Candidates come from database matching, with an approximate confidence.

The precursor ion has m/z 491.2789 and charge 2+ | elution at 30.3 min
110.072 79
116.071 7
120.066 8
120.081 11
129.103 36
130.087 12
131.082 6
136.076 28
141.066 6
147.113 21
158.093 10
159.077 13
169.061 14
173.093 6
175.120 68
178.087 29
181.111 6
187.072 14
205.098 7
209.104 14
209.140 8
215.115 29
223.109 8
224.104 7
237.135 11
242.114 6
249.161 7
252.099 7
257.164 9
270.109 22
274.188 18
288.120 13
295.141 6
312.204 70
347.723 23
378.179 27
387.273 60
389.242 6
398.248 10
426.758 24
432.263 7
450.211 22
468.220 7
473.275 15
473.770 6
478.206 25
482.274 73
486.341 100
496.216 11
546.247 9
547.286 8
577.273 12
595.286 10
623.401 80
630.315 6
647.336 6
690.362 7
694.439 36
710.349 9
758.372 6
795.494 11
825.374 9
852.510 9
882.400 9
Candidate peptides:
  EGTAHVIVR (confidence 99%)
Modified residues: none; Elemental formula: C42H72N14O13; Calculated mass: 980.5403 Da; Intensity explained: 70%; Cleavages seen: 8 of 8; Residues the ladder does not order: none
Ions assigned: 486.341 [y(4)] | 623.401 [y(5)] | 110.072 [imm. H] | 482.274 [p-H2O++] | 312.204 [y(5)++] | 175.120 [y(1)] | 387.273 [y(3)] | 694.439 [y(6)] | 478.206 [b(5)-H2O] | 426.758 [y(8)++] | 347.723 [y(6)++] | 270.109 [b(3)-H2O] | 274.188 [y(2)] | 187.072 [b(2)] | 169.061 [b(2)-H2O] | 209.104 [AH internal] | 288.120 [b(3)] | 159.077 [a(2)] | 577.273 [b(6)-H2O] | 795.494 [y(7)] | 237.135 [HV internal] | 496.216 [b(5)] | 595.286 [b(6)] | 398.248 [y(7)++] | 158.093 [y(1)-NH3] | 852.510 [y(8)] | 257.164 [y(2)-NH3] | 209.140 [HV-CO internal] | 690.362 [b(7)-H2O] | 468.220 [a(5)] | 389.242 [y(7)-H2O++] | 181.111 [AH-CO internal] | 173.093 [TA internal]

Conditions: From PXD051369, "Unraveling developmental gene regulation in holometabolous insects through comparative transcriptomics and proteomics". Species of origin: Bombyx mori. Recorded for this sample: material: whole animal; time: pupa, day 3 post-pupation; stage: pupa. The peptides result from digestion with trypsin. The measurements used Orbitrap Exploris 480 as the mass spectrometer and HCD for fragmentation.